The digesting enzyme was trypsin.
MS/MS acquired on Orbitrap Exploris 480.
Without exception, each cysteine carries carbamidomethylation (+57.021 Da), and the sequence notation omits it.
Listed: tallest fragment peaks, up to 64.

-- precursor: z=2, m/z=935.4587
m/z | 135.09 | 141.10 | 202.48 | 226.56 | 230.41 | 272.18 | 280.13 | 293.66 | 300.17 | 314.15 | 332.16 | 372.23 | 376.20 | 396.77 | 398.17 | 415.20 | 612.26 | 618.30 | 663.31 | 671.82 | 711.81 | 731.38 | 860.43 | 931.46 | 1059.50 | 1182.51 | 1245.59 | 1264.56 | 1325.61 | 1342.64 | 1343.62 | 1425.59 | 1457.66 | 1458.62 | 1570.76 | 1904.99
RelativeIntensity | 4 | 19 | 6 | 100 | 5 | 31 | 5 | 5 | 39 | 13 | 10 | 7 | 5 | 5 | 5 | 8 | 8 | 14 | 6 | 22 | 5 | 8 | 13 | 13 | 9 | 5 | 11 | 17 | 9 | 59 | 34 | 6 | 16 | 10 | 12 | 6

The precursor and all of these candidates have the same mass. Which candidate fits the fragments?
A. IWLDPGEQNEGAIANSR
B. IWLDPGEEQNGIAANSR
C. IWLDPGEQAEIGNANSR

Selected: C, IWLDPGEQAEIGNANSR. b and y ion matches: 8 for A, 7 for B and 11 for C.

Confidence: firm
Assignments:
1342.64  y13
300.17  b2
272.18  a2
671.82  y13^2
1457.66  y14
618.30  y6
931.46  y9
860.43  y8
1570.76  y15
1245.59  y12
1325.61  y13-NH3
612.26  internal PGEQAE
415.20  internal WLD
731.38  y7
663.31  y13-NH3^2
376.20  y3